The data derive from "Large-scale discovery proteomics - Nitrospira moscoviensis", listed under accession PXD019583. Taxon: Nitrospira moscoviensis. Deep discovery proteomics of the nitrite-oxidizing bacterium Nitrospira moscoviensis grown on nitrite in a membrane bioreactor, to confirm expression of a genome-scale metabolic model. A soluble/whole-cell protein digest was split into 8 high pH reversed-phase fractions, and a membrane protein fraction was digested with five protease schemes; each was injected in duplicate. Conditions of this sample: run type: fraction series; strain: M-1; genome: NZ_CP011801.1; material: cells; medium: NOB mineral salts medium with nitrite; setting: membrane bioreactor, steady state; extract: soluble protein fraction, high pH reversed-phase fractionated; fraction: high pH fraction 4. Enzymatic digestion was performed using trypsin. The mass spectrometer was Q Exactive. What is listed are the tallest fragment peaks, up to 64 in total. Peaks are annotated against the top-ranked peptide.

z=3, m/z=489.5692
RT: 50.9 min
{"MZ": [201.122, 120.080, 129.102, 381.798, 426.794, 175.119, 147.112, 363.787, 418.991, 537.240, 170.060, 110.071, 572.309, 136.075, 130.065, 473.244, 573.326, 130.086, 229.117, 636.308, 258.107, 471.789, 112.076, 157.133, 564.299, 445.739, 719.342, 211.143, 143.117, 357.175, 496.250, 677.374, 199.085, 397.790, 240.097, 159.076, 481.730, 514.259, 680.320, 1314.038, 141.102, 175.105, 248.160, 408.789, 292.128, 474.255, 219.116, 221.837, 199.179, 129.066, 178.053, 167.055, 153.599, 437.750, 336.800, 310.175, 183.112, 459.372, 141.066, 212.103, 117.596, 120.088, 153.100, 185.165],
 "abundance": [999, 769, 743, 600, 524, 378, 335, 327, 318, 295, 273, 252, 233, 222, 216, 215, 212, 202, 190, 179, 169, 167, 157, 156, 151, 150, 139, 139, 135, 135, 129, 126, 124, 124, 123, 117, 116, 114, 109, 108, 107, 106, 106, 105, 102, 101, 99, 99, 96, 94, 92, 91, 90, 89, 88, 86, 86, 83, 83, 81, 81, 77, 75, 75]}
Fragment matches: a2 201.122, y1 175.119, y5 537.240, y6-64 572.309, y5-64 473.244, b2 229.117, y6 636.308, y7-64 719.342, b3 357.175, y3(2+) 212.103
Best hit: DIQEVVM[Oxidation]VGGM[Oxidation]TR, very strong
PTMs: oxidation on M7 and oxidation on M11
Elemental formula: C59H103N17O22S2
Precursor error: -3.2 ppm
Bonds covered: 6 of 12
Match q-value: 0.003
Protein match: Chaperone protein DnaK (dnaK, A0A0K2GDF1)
Taxon: Nitrospira moscoviensis